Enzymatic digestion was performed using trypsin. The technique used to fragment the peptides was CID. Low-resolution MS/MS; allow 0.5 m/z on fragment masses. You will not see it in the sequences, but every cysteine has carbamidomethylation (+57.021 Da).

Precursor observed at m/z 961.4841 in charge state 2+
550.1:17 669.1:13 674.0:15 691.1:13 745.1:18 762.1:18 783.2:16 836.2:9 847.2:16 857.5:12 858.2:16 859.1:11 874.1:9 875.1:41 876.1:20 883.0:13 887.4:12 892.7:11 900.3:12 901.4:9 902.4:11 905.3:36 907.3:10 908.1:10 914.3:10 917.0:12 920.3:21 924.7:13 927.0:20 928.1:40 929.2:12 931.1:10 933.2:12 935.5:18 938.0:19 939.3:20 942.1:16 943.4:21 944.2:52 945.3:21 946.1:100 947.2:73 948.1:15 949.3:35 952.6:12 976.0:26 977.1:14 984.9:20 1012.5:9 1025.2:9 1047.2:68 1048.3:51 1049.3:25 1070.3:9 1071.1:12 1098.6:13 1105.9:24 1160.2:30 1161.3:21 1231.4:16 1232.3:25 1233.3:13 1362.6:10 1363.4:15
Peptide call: NPANYMALTPLWFLDR, fairly confident, 90%
Modifications: none
Calculated mass: 1920.9556 Da
Mass error: -1.0 ppm
Backbone bonds with an ion: 6 of 15
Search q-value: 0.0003
Neutral mass: 1920.954 Da
Order not fixed by the main ion series: N1-Y5, P10-W12, F13-R16
Interpreted peaks: 550.1: y4, 674.0: b6-NH3, 691.1: b6, 745.1: b7-NH3, 762.1: b7, 875.1: b8, 876.1: b8 isotope, 946.1: y7, 947.2: y7 isotope, 976.0: b9, 977.1: b9 isotope, 1047.2: y8, 1048.3: y8 isotope, 1160.2: y9, 1161.3: y9 isotope, 1231.4: y10, 1362.6: y11